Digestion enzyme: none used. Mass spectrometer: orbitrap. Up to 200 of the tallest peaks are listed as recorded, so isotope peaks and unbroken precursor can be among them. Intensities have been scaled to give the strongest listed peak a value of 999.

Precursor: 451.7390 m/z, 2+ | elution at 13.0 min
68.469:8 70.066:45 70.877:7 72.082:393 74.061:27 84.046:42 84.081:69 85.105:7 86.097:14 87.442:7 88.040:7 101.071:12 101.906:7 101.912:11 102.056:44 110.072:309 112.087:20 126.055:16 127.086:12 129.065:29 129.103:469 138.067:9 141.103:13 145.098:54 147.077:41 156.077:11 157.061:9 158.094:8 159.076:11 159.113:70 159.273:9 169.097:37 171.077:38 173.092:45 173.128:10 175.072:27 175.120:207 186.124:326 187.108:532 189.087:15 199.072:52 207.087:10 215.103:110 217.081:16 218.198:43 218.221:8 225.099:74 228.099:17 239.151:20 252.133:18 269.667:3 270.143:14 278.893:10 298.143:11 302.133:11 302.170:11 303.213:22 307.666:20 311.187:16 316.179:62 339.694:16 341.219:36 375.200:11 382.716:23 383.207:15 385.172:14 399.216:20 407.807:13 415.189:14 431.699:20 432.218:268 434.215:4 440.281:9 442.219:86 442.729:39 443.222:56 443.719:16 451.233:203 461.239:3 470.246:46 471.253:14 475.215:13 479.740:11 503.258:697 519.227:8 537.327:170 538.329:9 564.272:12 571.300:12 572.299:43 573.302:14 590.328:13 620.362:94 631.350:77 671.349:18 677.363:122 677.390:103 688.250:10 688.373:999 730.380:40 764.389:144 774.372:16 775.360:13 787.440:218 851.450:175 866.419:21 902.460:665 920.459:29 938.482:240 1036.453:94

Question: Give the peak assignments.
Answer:
- 175.120: y1 +R
- 375.200: y3 +AE
- 432.218: y4 +G
- 503.258: y5 +A
- 252.133: y5++
- 631.350: y6 +K
- 316.179: y6++
- 688.373: y7 +G
- 787.440: y8 +V
- 215.103: b2 +DV
- 158.094: y1-NH3
- 415.189: y4-NH3
- 307.666: y6-NH3++
- 671.349: y7-NH3
- 88.040: a1
- 187.108: a2
- 442.729: precursor-H2O++
- 101.071: int. AG-CO
- 129.065: int. AG
- 186.124: int. GK
- 72.082: immonium V
- 84.046: immonium E-H2O
- 84.081: immonium K-NH3
- 102.056: immonium E
- 112.087: immonium R-NH3

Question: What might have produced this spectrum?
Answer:
1. DVGKAGAER (confidence 99%)